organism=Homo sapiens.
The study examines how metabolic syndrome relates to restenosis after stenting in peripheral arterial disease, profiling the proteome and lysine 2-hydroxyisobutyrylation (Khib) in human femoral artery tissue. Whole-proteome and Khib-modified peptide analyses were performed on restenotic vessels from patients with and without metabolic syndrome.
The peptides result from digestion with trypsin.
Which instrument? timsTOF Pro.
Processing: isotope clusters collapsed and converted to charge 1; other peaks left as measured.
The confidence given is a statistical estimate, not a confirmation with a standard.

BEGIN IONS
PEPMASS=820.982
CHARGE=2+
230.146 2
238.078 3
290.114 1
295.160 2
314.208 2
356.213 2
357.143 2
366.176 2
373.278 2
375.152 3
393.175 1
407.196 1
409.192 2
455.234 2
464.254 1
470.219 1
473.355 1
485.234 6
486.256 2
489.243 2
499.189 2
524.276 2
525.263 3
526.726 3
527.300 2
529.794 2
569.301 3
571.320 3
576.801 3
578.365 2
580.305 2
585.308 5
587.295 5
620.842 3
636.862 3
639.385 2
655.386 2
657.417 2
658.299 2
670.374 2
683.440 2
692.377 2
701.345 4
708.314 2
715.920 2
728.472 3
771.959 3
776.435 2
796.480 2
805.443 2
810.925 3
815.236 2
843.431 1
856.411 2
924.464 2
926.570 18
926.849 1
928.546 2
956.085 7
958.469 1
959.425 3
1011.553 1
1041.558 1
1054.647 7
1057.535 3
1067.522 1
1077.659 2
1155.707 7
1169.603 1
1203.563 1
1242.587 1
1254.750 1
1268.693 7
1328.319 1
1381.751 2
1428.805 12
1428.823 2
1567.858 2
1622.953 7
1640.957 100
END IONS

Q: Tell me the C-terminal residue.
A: K = lysine.

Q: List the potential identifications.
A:
* VITGDTKPTAGQVLLK | 99%

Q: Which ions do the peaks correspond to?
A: 314.208 b3 | 373.278 y3 | 375.152 int(TGDT) | 486.256 b5 | 569.301 b6-H2O | 576.801 b12-NH3^2 | 578.365 y11^2 | 585.308 b12^2 | 587.295 b6 | 655.386 y13-H2O^2 | 657.417 y6 | 728.472 y7 | 926.570 y9 | 1041.558 b11 | 1054.647 y10 | 1155.707 y11 | 1169.603 b12 | 1268.693 b13 | 1381.751 b14 | 1428.805 y14 | 1640.957 p

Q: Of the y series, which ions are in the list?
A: y3, y6, y7, y9, y10, y11 and y14.

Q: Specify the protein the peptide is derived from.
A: ABC-type organic anion transporter ABCA8 (ABCA8, O94911), residues 1335 to 1350.

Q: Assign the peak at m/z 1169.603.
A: That's b12 at m/z 1169.603, in other words the first 12 residues (VITGDTKPTAGQ), charge 1+.

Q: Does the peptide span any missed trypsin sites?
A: None were missed.